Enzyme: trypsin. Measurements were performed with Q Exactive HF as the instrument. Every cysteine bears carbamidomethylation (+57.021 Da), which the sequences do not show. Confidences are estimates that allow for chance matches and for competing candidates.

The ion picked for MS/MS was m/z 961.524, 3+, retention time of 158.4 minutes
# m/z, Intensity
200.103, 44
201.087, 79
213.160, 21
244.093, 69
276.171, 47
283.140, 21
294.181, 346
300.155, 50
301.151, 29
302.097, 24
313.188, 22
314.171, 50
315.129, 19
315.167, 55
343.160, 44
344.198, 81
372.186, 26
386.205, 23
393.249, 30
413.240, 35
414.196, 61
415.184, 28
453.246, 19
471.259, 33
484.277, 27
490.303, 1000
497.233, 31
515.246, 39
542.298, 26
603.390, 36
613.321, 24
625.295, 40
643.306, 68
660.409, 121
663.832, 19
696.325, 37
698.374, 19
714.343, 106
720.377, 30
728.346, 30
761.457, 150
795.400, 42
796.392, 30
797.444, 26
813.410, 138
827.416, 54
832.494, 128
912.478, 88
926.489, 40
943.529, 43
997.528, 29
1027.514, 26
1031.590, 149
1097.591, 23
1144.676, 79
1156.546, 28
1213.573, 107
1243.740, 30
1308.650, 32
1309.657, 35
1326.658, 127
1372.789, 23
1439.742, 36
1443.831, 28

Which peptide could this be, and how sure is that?
1. AGDVATQAVVDEGLIAEVLAQATGIPVFK | 0.99

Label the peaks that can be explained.
294.181 -> y2 +FK | 393.249 -> y3 +V | 490.303 -> y4 +P | 603.390 -> y5 +I | 660.409 -> y6 +G | 761.457 -> y7 +T | 832.494 -> y8 +A | 1031.590 -> y10 +AQ | 1144.676 -> y11 +L | 1243.740 -> y12 +V | 1372.789 -> y13 +E | 1443.831 -> y14 +A | 244.093 -> b3 +AGD | 343.160 -> b4 +V | 414.196 -> b5 +A | 515.246 -> b6 +T | 643.306 -> b7 +Q | 714.343 -> b8 +A | 813.410 -> b9 +V | 912.478 -> b10 +V | 1027.514 -> b11 +D | 1156.546 -> b12 +E | 1213.573 -> b13 +G | 1326.658 -> b14 +L | 1439.742 -> b15 +I | 276.171 -> y2-18 | 943.529 -> y9-17 | 497.233 -> b6-18 | 625.295 -> b7-18 | 696.325 -> b8-18 | 795.400 -> b9-18 | 796.392 -> b9-17 | 1308.650 -> b14-18 | 315.167 -> a4 | 386.205 -> a5 | 200.103 -> internal QA | 201.087 -> internal AE | 213.160 -> internal VL | 283.140 -> internal ATQ-18 | 300.155 -> internal EGL | 301.151 -> internal ATQ | 302.097 -> internal DEG | 313.188 -> internal LAQ | 314.171 -> internal VVD | 344.198 -> internal PVF | 372.186 -> internal ATQA | 413.240 -> internal EGLI | 415.184 -> internal DEGL | 1309.657 -> b14-18 isotope

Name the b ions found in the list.
b3, b4, b5, b6, b7, b8, b9, b10, b11, b12, b13, b14 and b15.

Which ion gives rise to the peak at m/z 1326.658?
Ion b14 is the peak at m/z 1326.658: the first 14 residues (AGDVATQAVVDEGL), charge 1+.

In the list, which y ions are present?
y2, y3, y4, y5, y6, y7, y8, y10, y11, y12, y13 and y14.